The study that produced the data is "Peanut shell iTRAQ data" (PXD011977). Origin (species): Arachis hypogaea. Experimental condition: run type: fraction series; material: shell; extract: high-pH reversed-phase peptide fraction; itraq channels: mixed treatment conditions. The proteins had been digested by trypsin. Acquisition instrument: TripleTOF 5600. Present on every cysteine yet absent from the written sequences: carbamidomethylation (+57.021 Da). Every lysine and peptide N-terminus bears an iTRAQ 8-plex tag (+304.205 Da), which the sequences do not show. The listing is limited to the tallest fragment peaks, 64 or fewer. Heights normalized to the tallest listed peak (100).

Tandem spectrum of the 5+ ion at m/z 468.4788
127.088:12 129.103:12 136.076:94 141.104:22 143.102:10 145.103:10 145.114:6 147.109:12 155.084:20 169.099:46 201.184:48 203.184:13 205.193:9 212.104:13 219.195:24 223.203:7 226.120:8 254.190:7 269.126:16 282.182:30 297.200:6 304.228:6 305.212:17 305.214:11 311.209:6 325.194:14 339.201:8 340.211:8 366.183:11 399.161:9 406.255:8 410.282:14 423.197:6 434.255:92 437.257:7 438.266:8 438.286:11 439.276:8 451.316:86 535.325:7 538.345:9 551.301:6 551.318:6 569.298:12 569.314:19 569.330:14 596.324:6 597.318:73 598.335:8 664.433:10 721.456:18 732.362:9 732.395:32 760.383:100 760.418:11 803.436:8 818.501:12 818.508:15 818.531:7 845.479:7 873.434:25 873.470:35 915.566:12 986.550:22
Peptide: EYYILPAIVGPPGGGVK 99%
PTMs: only the fixed ones
Calculated monoisotopic mass: 2337.3558 Da
Precursor error: +0.8 ppm
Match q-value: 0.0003
Species: Arachis hypogaea
Fragment assignments: y1 +K 451.32, y4 +GGV 664.43, y5 +G 721.46, y6 +P 818.50, y7 +P 915.57, b1 +E 434.26, b2 +Y 597.32, b3 +Y 760.38, b4 +I 873.47, b5 +L 986.55, a1 406.26, a2 569.33, a3 732.40, internal PA-CO 141.10, internal PA 169.10, internal PGG 212.10, internal PGGG 269.13, internal LPA 282.18, internal PAIVGP 535.33, imm Y 136.08, whole tag 305.21